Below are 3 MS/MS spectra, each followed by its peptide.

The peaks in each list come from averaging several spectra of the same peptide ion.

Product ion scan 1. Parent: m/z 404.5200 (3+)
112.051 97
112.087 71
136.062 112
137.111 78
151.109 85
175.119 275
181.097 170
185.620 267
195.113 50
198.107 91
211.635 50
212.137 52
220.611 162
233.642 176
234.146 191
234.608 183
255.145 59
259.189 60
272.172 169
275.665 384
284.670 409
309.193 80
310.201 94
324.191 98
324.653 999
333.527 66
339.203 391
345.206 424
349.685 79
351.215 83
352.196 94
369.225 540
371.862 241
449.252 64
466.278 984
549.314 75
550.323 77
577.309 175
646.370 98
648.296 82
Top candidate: [iTRAQ4plex]-RS[Phospho]PT[Phospho]PPPR (prob. 99%)
Assigned peaks: 112.087 = Imm-R-NH3, 151.109 = b1^2+, 175.119 = y1, 185.620 = b2-H3PO4^2+, 195.113 = int. PP, 233.642 = y4^2+, 234.146 = b3-H3PO4^2+, 234.608 = b2^2+, 255.145 = y2-NH3, 272.172 = y2, 324.653 = b4-H3PO4^2+, 351.215 = y3-H2O, 352.196 = y3-NH3, 369.225 = y3, 371.862 = precursor-H3PO4^3+, 449.252 = y4-NH3, 466.278 = y4, 549.314 = y5-H3PO4, 646.370 = y6-H3PO4, 648.296 = b4-H3PO4

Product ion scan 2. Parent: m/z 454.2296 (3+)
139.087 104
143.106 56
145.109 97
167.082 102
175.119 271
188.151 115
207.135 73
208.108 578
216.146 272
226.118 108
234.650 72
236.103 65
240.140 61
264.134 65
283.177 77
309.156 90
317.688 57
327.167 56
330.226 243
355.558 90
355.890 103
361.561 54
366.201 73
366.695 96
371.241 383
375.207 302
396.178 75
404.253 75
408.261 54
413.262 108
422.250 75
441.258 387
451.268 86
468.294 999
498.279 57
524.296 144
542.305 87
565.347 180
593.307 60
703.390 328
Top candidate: [iTRAQ4plex]-APQTSS[Phospho]PPPVR (prob. 90%); alternatively [iTRAQ4plex]-APQTS[Phospho]SPPPVR (prob. 5%)
Positional isomers that this scan does not fully resolve.
Assigned peaks, taking the likeliest candidate: 145.109 = tag ion, 175.119 = y1, 188.151 = a1, 216.146 = b1, 226.118 = int. PQ, 234.650 = y4^2+, 283.177 = y5^2+, 309.156 = int. PQT-H2O, 317.688 = y6-H3PO4^2+, 327.167 = int. PQT, 371.241 = y3, 413.262 = a3, 441.258 = b3, 451.268 = y4-NH3, 468.294 = y4, 524.296 = b4-H2O, 542.305 = b4, 565.347 = y5

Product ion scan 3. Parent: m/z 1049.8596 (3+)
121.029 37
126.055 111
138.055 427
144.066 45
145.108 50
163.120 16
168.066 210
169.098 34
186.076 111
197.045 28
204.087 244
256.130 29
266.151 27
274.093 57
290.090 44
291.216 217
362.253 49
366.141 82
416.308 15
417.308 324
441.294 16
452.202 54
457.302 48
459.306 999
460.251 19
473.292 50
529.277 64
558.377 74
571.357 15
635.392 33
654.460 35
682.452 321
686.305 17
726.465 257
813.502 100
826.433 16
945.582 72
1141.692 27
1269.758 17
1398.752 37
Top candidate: [iTRAQ4plex]-K[iTRAQ4plex]PPAPPS[Phospho]PVQSQS[Phospho]PSTNWSPAVPAK[iTRAQ4plex] (prob. 85%); alternatively [iTRAQ4plex]-K[iTRAQ4plex]PPAPPS[Phospho]PVQS[Phospho]QSPSTNWSPAVPAK[iTRAQ4plex] (prob. 15%)
Positional isomers that this scan does not fully resolve.
Assigned peaks, taking the likeliest candidate: 145.108 = tag ion, 169.098 = int. PA, 256.130 = int. SPA, 266.151 = int. PPA, 291.216 = y1, 362.253 = y2, 417.308 = b1, 441.294 = y3-H2O, 459.306 = y3, 460.251 = int. PPAPP, 473.292 = b7-H3PO4^2+, 558.377 = y4, 571.357 = b9-H3PO4^2+, 654.460 = a4, 682.452 = b4, 726.465 = y6, 813.502 = y7, 826.433 = b13-H3PO4^2+, 945.582 = b7-H3PO4, 1141.692 = b9-H3PO4, 1269.758 = b10-H3PO4, 1398.752 = y12

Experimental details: The sample was obtained from Mus musculus. Fragmentation was carried out by HCD.